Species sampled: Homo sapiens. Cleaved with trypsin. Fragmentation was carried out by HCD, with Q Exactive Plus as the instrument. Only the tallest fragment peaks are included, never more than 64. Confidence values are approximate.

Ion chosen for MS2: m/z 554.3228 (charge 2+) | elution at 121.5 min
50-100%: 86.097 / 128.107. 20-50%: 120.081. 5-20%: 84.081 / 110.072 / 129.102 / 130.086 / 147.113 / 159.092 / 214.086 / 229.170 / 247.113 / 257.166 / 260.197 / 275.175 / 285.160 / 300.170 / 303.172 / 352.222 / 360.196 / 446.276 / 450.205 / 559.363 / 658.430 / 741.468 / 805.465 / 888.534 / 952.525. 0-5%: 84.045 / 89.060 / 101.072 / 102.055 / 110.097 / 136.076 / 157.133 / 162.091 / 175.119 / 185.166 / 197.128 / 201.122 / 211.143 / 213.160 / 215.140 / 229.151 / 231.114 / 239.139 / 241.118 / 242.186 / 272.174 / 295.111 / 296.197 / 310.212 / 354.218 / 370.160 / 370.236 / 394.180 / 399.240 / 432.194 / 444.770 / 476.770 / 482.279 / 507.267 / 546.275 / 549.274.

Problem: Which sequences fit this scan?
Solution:
1. [+42.0106]-LFM[+15.9949]VLWLK, highly likely

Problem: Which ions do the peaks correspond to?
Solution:
| m/z | ion |
|---|---|
| 84.08 | K-17 immonium |
| 86.10 | L/I immonium |
| 120.08 | F immonium |
| 128.11 | a1 |
| 129.10 | y1-18 |
| 130.09 | y1-17 |
| 147.11 | y1 |
| 159.09 | W immonium |
| 185.17 | int. VL-28 |
| 213.16 | int. VL |
| 242.19 | y2-18 |
| 247.11 | int. M[+15.9949]V |
| 260.20 | y2 |
| 272.17 | int. LW-28 |
| 275.18 | a2 |
| 285.16 | b2-18 |
| 295.11 | int. FM[+15.9949] |
| 300.17 | int. LW |
| 303.17 | b2 |
| 360.20 | int. M[+15.9949]VL |
| 394.18 | int. FM[+15.9949]V |
| 399.24 | int. VLW |
| 432.19 | b3-18 |
| 444.77 | y7-64(2+) |
| 446.28 | y3 |
| 450.21 | b3 |
| 476.77 | y7(2+) |
| 507.27 | int. FM[+15.9949]VL |
| 546.28 | int. M[+15.9949]VLW |
| 549.27 | b4 |
| 559.36 | y4 |
| 658.43 | y5 |
| 741.47 | y6-64 |
| 805.47 | y6 |
| 888.53 | y7-64 |
| 952.53 | y7 |

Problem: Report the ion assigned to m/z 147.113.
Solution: m/z 147.113, ion y1, the last residue (K), charge 1+.